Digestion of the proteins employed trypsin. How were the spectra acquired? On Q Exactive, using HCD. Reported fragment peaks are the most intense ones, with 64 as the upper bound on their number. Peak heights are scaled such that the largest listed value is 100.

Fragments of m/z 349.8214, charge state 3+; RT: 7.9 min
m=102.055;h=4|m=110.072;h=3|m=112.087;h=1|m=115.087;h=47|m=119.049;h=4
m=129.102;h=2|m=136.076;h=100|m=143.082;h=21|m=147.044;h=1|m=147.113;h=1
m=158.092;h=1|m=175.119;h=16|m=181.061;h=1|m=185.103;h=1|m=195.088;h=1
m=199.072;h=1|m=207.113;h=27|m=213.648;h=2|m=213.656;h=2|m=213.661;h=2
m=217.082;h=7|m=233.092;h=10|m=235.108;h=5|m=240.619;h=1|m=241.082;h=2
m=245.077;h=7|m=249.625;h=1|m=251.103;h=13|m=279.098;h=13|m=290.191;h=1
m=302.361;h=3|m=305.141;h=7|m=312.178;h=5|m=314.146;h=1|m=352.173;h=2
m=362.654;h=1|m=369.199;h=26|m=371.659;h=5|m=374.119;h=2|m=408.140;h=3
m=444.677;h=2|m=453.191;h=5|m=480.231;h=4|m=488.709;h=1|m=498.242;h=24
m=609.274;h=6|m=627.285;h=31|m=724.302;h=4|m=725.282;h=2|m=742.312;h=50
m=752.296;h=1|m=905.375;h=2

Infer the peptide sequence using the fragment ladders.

The precursor sits at m/z 349.8214 with charge 3+, so the neutral mass is 1046.442 Da.

We read the y series from the C-terminus, starting from water plus a proton (19.018):
y1 175.119: +156.101 = R
y2 312.178: +137.059 = H
y3 369.199: +57.021 = G
y4 498.242: +129.043 = E
y5 627.285: +129.043 = E
y6 742.312: +115.027 = D
y7 905.375: +163.063 = Y
Gap between the last y ion and the whole peptide (MH+): 142.07 = possibly A + A

Reading, N- to C-terminus: [142.07 Da]YDEEGHR (unresolved stretches are given as masses).

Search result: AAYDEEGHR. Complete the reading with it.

- AA: calculated 142.074, observed 142.07
Its calculated mass is 1046.442 Da, and the precursor gives 1046.442.

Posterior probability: 99%
Fragment assignments:
* 102.055 = immonium E
* 110.072 = immonium H
* 112.087 = immonium R-17
* 115.087 = a2
* 136.076 = immonium Y
* 143.082 = b2
* 158.092 = y1-17
* 175.119 = y1
* 185.103 = y3^2
* 195.088 = GH internal
* 207.113 = AY-28 internal
* 217.082 = DE-28 internal
* 235.108 = AY internal
* 240.619 = y4-18^2
* 245.077 = DE internal
* 249.625 = y4^2
* 251.103 = YD-28 internal
* 279.098 = YD internal
* 305.141 = y5-18^2
* 312.178 = y2
* 314.146 = y5^2
* 352.173 = y3-17
* 362.654 = y6-18^2
* 369.199 = y3
* 371.659 = y6^2
* 374.119 = DEE internal
* 408.140 = YDE internal
* 444.677 = y7-17^2
* 453.191 = y7^2
* 480.231 = y4-18
* 488.709 = y8^2
* 498.242 = y4
* 609.274 = y5-18
* 627.285 = y5
* 724.302 = y6-18
* 725.282 = y6-17
* 742.312 = y6
* 905.375 = y7